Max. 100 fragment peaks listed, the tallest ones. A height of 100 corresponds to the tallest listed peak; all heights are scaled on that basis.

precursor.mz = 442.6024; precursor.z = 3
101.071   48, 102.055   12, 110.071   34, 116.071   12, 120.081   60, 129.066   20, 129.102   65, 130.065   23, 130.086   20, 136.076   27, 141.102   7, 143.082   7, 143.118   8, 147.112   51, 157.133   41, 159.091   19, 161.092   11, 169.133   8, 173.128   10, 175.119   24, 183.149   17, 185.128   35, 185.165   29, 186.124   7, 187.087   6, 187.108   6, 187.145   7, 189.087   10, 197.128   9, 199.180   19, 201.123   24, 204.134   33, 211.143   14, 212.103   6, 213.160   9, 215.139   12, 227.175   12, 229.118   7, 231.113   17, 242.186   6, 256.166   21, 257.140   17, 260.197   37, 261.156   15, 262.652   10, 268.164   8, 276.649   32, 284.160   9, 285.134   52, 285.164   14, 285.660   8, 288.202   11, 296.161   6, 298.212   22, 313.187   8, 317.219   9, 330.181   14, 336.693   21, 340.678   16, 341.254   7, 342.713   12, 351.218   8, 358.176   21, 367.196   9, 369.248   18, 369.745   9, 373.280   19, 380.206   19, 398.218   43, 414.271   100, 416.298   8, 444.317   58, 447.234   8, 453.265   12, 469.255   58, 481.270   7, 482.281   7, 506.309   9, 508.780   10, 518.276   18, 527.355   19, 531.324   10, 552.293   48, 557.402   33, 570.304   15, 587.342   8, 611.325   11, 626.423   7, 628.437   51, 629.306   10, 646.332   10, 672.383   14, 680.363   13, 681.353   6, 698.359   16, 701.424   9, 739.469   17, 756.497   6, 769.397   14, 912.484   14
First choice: HFIATQAIALLK (99%)
Calculated monoisotopic mass: 1324.7867 Da
Error: -1.0 ppm
Share of listed intensity explained: 47%
Bond coverage: 10 of 11
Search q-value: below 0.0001
Protein: Acyl-CoA dehydrogenase family member 9, mitochondrial (A0A7M7QD09)
Location: 323-334
Taxon: Nasonia vitripennis
Ions assigned:
101.071: imm Q
110.071: imm H
120.081: imm F
129.102: y1-H2O
130.086: y1-NH3
147.112: y1
187.145: y3 2+
242.186: y2-H2O
256.166: int. AIA
257.140: a2
260.197: y2
276.649: b5-H2O 2+
285.134: b2
298.212: int. IAL
340.678: b6-H2O 2+
369.248: int. AIAL
373.280: y3
380.206: b3-H2O
398.218: b3
444.317: y4
469.255: b4
552.293: b5-H2O
557.402: y5
570.304: b5
628.437: y6
698.359: b6
739.469: y7-NH3
756.497: y7
769.397: b7
Another precursor seems to contribute: ALQASVLQAWGGK (3+, m/z 443.58): b2 185.128, y2 204.134, y3 261.156, b3 313.187, y4 447.234, y6 646.332

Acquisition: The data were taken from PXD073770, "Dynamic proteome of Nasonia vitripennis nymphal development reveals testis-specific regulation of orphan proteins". Sampled organism(s): Nasonia vitripennis. Digestion was done with trypsin. Mass spectrometer: Q Exactive HF.